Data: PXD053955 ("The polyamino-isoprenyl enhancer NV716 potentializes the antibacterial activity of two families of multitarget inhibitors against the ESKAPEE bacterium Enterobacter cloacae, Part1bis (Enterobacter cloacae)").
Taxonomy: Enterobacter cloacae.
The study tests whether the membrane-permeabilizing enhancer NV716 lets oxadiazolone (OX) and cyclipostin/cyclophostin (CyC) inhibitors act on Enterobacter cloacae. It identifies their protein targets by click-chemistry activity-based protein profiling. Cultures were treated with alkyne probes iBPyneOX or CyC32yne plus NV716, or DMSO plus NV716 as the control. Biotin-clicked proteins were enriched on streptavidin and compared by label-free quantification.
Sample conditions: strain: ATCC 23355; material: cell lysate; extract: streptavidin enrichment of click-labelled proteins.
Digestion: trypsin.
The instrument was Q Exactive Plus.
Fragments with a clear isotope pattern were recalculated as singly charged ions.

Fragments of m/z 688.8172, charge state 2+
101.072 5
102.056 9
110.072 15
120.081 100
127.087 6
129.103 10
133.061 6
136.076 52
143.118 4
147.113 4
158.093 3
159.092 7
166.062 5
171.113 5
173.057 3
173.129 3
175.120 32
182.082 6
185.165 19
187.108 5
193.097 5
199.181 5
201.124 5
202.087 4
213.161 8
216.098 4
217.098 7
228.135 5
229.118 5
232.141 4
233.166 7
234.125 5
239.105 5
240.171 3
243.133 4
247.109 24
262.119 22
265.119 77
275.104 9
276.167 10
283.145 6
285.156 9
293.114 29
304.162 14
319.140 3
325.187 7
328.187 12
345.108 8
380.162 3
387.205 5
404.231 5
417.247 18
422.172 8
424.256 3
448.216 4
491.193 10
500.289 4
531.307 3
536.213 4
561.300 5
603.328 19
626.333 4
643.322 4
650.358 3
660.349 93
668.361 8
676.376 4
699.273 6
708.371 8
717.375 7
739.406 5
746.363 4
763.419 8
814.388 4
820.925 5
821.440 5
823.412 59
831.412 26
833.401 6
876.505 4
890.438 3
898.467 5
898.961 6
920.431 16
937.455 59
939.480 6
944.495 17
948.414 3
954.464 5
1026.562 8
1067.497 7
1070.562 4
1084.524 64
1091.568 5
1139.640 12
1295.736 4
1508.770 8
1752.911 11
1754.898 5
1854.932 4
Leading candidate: EYFNYGWLER
Conf.: very high
Elemental formula: C66H85N15O18; Precursor mass error: +0.1 ppm; Matched intensity: 59%; Bonds covered: 8 of 9; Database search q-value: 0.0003; Organism: Enterobacter cloacae; Precursor neutral mass: 1375.620 Da; Residues whose order the peaks leave open: E1-Y2
Assignments:
ion	m/z
a1	102.06
immonium F	120.08
immonium Y	136.08
y1-17	158.09
immonium W	159.09
y1	175.12
int(FN-28)	234.13
int(LE)	243.13
int(FN)	262.12
a2	265.12
b2-18	275.10
b2	293.11
y2	304.16
y3	417.25
b3-18	422.17
b4-18	536.21
y4	603.33
y5-17	643.32
y5	660.35
b5-18	699.27
y6	823.41
y7-17	920.43
y7	937.46
y8-17	1067.50
y8	1084.52